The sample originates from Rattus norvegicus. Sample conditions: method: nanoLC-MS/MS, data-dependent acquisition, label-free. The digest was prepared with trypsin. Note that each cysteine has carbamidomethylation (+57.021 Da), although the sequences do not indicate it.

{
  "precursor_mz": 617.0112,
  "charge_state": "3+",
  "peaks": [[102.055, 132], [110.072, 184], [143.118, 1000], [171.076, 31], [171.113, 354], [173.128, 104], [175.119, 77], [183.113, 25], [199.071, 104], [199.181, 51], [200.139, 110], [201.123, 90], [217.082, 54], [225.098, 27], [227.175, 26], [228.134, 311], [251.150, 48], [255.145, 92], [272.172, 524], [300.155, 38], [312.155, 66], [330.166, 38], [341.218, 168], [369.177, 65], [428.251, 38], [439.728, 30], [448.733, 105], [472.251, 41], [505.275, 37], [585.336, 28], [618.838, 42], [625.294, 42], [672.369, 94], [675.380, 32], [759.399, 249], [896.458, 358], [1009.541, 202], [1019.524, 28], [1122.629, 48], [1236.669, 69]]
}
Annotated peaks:
y1 +R: 175.119
y2 +P: 272.172
y4 +AE: 472.251
y5 +L: 585.336
y6 +S: 672.369
y7 +S: 759.399
y8 +H: 896.458
y8²⁺: 448.733
y9 +I: 1009.541
y9²⁺: 505.275
y10 +I: 1122.629
y11 +N: 1236.669
y11²⁺: 618.838
y12²⁺ +I: 675.380
b2 +GL: 171.113
b3 +E: 300.155
y2-NH3: 255.145
y8-H2O²⁺: 439.728
b4-H2O: 369.177
a2: 143.118
int. SI-CO: 173.128
int. SI-H2O: 183.113
int. ES-H2O: 199.071
int. II-CO: 199.181
int. IN-CO: 200.139
int. SI: 201.123
int. ES: 217.082
int. HS: 225.098
int. II: 227.175
int. IN: 228.134
int. IH: 251.150
int. LES-H2O: 312.155
int. LES: 330.166
int. IIN: 341.218
int. SIIN: 428.251
E immonium: 102.055
H immonium: 110.072
Peptide: GLESIINIIHSSLAEPR - very strong, 99%
Mods: none; Bonds covered: 13 of 16; Source protein: Fatty acid synthase (Fasn, P12785); Species: Rattus norvegicus; Measured neutral mass: 1848.012 Da